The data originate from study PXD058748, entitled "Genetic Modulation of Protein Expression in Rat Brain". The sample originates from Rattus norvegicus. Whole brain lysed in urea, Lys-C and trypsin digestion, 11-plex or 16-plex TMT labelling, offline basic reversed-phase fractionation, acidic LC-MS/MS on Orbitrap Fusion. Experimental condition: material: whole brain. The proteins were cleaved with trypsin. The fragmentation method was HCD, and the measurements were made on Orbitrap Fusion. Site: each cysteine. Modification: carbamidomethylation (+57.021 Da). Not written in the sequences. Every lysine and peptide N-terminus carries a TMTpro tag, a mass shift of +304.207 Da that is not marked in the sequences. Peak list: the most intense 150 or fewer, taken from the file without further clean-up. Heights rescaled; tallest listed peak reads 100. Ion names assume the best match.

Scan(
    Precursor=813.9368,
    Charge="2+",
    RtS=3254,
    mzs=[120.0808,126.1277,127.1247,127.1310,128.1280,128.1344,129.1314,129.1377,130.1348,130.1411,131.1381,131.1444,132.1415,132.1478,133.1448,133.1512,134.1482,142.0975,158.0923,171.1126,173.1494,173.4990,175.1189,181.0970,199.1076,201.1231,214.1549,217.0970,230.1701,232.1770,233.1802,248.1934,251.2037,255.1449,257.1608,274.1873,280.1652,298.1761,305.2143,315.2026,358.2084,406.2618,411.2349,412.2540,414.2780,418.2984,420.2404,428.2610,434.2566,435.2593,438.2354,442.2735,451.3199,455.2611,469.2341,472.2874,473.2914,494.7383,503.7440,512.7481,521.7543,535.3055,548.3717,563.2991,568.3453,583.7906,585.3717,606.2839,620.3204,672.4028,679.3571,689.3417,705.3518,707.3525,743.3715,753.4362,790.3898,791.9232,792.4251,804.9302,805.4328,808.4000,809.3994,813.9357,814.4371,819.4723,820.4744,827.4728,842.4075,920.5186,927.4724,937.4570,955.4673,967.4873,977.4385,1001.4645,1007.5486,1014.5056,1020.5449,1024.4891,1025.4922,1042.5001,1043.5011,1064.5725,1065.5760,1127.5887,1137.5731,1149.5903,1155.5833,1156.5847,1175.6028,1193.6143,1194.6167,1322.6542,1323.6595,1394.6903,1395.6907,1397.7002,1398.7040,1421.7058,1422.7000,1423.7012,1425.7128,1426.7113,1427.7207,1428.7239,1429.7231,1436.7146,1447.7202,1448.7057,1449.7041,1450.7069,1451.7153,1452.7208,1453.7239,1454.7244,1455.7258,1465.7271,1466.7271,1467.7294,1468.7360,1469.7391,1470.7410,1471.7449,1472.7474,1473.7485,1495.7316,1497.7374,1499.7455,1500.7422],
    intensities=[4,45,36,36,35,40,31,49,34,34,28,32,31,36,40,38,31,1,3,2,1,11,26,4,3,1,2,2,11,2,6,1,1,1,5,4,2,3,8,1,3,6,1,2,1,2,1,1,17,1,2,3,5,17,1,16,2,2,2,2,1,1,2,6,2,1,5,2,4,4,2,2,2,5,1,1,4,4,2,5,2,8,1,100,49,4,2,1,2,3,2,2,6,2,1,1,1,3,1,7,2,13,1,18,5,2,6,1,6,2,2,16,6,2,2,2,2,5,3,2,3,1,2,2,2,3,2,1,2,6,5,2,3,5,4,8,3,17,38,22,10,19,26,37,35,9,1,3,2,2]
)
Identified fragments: 175.1189 = y_1, 274.1873 = y_2, 472.2874 = y_4, 585.3717 = y_5, 672.4028 = y_6, 819.4723 = y_7, 920.5186 = y_8, 1007.5486 = y_9, 1064.5725 = y_10, 1193.6143 = y_11, 434.2566 = b_1, 563.2991 = b_2, 620.3204 = b_3, 707.3525 = b_4, 808.4000 = b_5, 955.4673 = b_6, 1042.5001 = b_7, 1155.5833 = b_8, 158.0923 = y_1-17, 257.1608 = y_2-17, 358.2084 = y_3-17, 455.2611 = y_4-17, 568.3453 = y_5-17, 1175.6028 = y_11-18, 689.3417 = b_4-18, 790.3898 = b_5-18, 937.4570 = b_6-18, 1024.4891 = b_7-18, 1137.5731 = b_8-18, 406.2618 = a_1, 535.3055 = a_2, 679.3571 = a_4, 927.4724 = a_6, 1014.5056 = a_7, 1127.5887 = a_8, 804.9302 = prec-18(2+), 813.9357 = prec(2+), 171.1126 = int. PT-28, 181.0970 = int. PT-18, 199.1076 = int. PT, 201.1231 = int. SL, 280.1652 = int. SLP-18, 298.1761 = int. SLP, 120.0808 = immonium F, 305.2143 = tag ion, 126.1277 = reporter, 127.1247 = reporter, 127.1310 = reporter, 128.1280 = reporter, 128.1344 = reporter, 129.1314 = reporter, 129.1377 = reporter, 130.1348 = reporter, 130.1411 = reporter, 131.1381 = reporter, 131.1444 = reporter, 132.1415 = reporter, 132.1478 = reporter, 133.1448 = reporter, 133.1512 = reporter, 134.1482 = reporter, 435.2593 = b_1 isotope, 473.2914 = y_4 isotope, 805.4328 = prec-18(2+) isotope, 809.3994 = b_5 isotope, 814.4371 = prec(2+) isotope, 820.4744 = y_7 isotope, 1025.4922 = b_7-18 isotope, 1043.5011 = b_7 isotope, 1065.5760 = y_10 isotope, 1156.5847 = b_8 isotope, 1194.6167 = y_11 isotope
Likeliest peptide: EEGSTFSLPTVR (prob. 0.99)
Modifications: only the fixed ones | Molecular formula: C65[13C]7H116N16[15N]2O24 | Mass error: +0.3 ppm | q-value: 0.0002 | From protein: Zinc phosphodiesterase ELAC protein 2 (Elac2, Q8CGS5)